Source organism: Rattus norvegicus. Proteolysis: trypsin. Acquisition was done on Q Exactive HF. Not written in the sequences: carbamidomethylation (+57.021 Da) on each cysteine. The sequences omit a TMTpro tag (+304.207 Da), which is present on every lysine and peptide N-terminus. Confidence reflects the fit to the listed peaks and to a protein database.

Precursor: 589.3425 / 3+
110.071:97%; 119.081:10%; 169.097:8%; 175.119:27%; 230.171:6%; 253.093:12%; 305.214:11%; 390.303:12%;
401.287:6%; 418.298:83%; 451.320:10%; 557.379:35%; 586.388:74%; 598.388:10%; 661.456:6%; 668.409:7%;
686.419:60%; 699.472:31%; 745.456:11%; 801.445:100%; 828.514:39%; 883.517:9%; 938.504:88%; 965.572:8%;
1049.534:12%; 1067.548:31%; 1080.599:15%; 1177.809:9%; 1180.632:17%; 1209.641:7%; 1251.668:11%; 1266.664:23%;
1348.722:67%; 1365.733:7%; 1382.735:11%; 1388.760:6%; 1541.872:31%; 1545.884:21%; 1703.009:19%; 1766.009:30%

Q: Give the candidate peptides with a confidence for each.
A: LPALEHDEGVLLR
P(correct): 0.99
Could also be: none close

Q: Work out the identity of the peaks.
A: 175.119 is y1 | 401.287 is y3 | 557.379 is y5 | 686.419 is y6 | 801.445 is y7 | 938.504 is y8 | 1067.548 is y9 | 1180.632 is y10 | 1251.668 is y11 | 1348.722 is y12 | 418.298 is b1 | 586.388 is b3 | 699.472 is b4 | 828.514 is b5 | 965.572 is b6 | 1080.599 is b7 | 1209.641 is b8 | 1266.664 is b9 | 1365.733 is b10 | 668.409 is y6-H2O | 1049.534 is y9-H2O | 390.303 is a1 | 1766.009 is parent | 169.097 is internal-PA | 253.093 is internal-HD | 110.071 is immonium H | 305.214 is intact tag

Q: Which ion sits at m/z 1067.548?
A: The signal at m/z 1067.548 is annotated y9: the last 9 residues (EHDEGVLLR), charge 1+.